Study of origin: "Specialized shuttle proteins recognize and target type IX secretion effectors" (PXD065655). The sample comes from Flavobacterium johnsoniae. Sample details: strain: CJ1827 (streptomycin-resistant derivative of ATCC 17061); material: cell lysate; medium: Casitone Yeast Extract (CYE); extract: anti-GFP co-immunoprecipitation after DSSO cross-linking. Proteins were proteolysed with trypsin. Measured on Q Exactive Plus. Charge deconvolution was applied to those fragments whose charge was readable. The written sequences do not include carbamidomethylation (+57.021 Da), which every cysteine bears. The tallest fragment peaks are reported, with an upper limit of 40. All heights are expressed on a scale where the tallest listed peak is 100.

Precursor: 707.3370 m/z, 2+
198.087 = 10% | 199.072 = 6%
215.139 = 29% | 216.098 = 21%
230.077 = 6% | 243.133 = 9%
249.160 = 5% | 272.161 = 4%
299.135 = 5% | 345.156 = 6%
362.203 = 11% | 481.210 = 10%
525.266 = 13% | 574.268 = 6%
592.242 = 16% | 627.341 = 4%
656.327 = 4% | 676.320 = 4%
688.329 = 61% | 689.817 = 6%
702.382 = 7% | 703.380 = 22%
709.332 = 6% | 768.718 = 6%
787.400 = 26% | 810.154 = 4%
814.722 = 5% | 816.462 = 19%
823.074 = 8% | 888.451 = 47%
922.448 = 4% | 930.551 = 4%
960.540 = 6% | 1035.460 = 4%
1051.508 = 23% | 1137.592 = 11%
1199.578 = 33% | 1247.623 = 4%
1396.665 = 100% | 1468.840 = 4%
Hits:
#1 QSFYTVYYNTK	very strong, 99%
Modified residues: none | Formula: C67H92N14O20 | Explained intensity: 39% | Bonds covered: 7 of 10 | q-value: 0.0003
Annotated peaks: 688.329 is y5 | 888.451 is y7 | 787.400 is y6 | 1051.508 is y8 | 216.098 is b2 | 525.266 is y4 | 362.203 is y3 | 198.087 is b2-H2O | 345.156 is b3-H2O | 199.072 is b2-NH3